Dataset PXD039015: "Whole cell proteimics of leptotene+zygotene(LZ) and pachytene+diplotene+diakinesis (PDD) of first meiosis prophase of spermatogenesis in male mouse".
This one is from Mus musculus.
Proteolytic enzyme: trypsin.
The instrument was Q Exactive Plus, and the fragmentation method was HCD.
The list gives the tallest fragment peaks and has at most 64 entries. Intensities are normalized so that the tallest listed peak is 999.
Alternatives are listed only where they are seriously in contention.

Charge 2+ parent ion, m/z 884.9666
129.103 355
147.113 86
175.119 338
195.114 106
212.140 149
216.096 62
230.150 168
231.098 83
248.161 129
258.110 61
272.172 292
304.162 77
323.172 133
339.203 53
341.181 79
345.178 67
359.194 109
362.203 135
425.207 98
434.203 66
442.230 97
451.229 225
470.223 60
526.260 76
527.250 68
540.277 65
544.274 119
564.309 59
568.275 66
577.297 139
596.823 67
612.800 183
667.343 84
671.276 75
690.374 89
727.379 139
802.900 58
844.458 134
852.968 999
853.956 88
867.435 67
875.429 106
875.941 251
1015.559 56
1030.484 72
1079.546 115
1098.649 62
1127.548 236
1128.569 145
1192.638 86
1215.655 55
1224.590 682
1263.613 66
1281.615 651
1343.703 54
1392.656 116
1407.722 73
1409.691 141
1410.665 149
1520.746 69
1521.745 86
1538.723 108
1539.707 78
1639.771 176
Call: (ac)-M(ox)MGHRPVLVLSQNTK
Probability: 55%
Alternatives: (ac)-MM(ox)GHRPVLVLSQNTK [45%]
These differ only in where the modification sits.
Precursor neutral mass: 1767.919 Da
Fragment annotation, assuming the first:
- p-CH4SO²⁺, 852.968
- y1-H2O, 129.103
- y2-H2O, 230.150
- y5, 577.297
- y3, 362.203
- y2, 248.161
- b9, 1079.546
- y6, 690.374
- b10, 1192.638
- y1, 147.113
- b5, 671.276
- b12, 1407.722
- b10²⁺, 596.823
- y3-NH3, 345.178
- b7²⁺, 434.203
- b9²⁺, 540.277
- y10, 1098.649
- b14-H2O²⁺, 802.900
Likely interfering peptide: KTEQGPPSSEYIFER/2 at m/z 884.44, with y1 175.119, y2 304.162, b3 359.194, y3 451.229, b5 544.274, y5 727.379, y8 1030.484, y10 1224.590, y11 1281.615